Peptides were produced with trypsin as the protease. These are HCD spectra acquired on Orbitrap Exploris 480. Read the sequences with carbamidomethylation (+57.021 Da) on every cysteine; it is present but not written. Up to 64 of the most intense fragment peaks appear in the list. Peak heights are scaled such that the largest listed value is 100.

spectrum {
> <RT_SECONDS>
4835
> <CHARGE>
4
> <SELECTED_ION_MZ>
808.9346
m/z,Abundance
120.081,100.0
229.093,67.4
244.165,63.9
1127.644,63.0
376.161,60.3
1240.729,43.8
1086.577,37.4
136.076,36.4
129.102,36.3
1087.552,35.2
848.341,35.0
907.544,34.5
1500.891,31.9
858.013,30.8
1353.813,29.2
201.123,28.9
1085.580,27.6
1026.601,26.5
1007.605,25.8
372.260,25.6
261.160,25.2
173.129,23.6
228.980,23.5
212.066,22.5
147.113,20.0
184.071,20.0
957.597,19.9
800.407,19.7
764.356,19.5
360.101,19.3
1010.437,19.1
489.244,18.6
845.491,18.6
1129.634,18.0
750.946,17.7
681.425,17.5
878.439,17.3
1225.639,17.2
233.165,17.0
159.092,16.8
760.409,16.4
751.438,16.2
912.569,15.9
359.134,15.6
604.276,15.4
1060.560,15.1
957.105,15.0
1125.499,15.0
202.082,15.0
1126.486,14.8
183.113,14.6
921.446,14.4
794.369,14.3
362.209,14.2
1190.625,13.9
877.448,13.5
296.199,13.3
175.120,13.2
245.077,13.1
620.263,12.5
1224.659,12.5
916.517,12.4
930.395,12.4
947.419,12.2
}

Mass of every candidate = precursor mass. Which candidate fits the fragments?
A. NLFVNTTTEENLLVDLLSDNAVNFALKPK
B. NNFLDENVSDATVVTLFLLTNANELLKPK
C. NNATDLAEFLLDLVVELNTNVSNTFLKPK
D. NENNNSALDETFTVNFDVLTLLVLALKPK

Answer B: NNFLDENVSDATVVTLFLLTNANELLKPK.

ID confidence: very high
Fragment ions:
- 120.081: imm(F)
- 129.102: y(1)-H2O
- 147.113: y(1)
- 173.129: internal TV-CO
- 183.113: internal TV-H2O
- 201.123: internal TV
- 212.066: b(2)-NH3
- 229.093: b(2)
- 233.165: internal FL-CO
- 244.165: y(2)
- 245.077: internal DE
- 261.160: internal FL
- 359.134: b(3)-NH3
- 362.209: internal TLF
- 372.260: y(3)
- 376.161: b(3)
- 489.244: b(4)
- 604.276: b(5)
- 750.946: y(13) 2+
- 858.013: y(15) 2+
- 907.544: y(16) 2+
- 912.569: y(8)
- 1007.605: y(18) 2+
- 1026.601: y(9)
- 1127.644: y(10)
- 1240.729: y(11)
- 1353.813: y(12)
- 1500.891: y(13)
Probably co-isolated: RETVYDIISFIPEVIEELEK, 3+, precursor 808.10. Ions: y(6) 760.409, b(6) 764.356, b(7) 877.448, y(9) 1085.580